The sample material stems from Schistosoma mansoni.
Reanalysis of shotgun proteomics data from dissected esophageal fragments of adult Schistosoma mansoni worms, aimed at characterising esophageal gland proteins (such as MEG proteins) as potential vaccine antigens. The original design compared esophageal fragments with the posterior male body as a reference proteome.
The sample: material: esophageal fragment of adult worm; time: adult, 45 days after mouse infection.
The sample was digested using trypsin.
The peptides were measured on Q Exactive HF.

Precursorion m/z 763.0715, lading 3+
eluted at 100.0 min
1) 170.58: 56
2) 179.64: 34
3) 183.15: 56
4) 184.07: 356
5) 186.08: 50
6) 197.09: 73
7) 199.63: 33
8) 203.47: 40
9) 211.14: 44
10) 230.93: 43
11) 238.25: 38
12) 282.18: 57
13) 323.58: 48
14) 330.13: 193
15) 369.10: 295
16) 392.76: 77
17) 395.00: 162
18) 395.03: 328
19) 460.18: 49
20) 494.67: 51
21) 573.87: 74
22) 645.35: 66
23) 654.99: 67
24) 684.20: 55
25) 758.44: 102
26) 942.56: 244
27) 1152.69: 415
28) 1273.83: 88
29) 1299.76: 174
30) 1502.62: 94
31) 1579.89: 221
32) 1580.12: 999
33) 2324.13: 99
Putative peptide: (+42.01)-TADLTDESLFPIAILIDELR (prob. 90%)
Explained intensity: 28%
Bond coverage: 6 of 19
Protein match: Serine/threonine protein phosphatase 2a regulatory subunit A, putative (G4LUR0)
Residues: 2-21
Protein's organism: Schistosoma mansoni
Neutral mass: 2286.193 Da
Fragment annotation:
- y10, 1152.69
- y8, 942.56
- b3, 330.13
- y11, 1299.76
- y6, 758.44
- b2-H2O, 197.09
- y5, 645.35
- internal PIA, 282.18